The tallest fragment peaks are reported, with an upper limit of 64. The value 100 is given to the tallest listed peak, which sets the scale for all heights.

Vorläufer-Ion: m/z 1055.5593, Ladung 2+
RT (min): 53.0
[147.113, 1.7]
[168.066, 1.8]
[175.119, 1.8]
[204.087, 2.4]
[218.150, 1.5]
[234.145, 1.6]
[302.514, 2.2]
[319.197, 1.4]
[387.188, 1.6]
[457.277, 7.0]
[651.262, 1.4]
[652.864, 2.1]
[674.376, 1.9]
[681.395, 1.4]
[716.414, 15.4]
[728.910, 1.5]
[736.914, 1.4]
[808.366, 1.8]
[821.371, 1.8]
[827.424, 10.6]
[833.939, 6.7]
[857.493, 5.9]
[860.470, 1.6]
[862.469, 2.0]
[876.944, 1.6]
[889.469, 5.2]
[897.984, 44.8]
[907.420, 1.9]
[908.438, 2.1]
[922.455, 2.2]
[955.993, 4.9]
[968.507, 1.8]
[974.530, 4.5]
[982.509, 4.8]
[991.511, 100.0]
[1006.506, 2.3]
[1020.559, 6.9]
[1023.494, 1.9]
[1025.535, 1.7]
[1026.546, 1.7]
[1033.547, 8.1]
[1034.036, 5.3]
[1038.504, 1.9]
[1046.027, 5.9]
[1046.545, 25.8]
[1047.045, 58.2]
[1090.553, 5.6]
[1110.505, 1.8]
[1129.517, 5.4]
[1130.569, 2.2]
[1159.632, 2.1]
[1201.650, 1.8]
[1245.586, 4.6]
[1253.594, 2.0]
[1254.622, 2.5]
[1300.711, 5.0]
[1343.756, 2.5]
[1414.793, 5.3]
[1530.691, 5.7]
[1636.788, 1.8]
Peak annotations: y1 147.113, y2 218.150, b4 387.188, y5 457.277, y13 2+ 716.414, b8 821.371, b14 2+ 827.424, y8 857.493, y15 2+ 862.469, y16-NH3 2+ 889.469, y16 2+ 897.984, b18 2+ 982.509, y9 1020.559, parent-H2O 2+ 1046.545, parent-NH3 2+ 1047.045, b10 1090.553, y10-NH3 1159.632, y12-NH3 1343.756, y13-NH3 1414.793
What it could be: {"VTDAYEAAIRYPFRPAAAK": "very high"}
Mods: none | Chemical formula: C97H148N26O27 | Matched intensity: 50% | Backbone bonds with an ion: 9 of 18 | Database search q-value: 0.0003 | Taxon: Nasonia vitripennis | Order not shown by the fragments: V1-D3, Y5-E6, I9-R10, P12-R14, P15-A17

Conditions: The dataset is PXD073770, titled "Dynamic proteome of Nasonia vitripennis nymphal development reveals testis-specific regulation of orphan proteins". Organism of origin: Nasonia vitripennis. The protein sample was treated with trypsin for digestion. What were the spectra measured on? Q Exactive HF.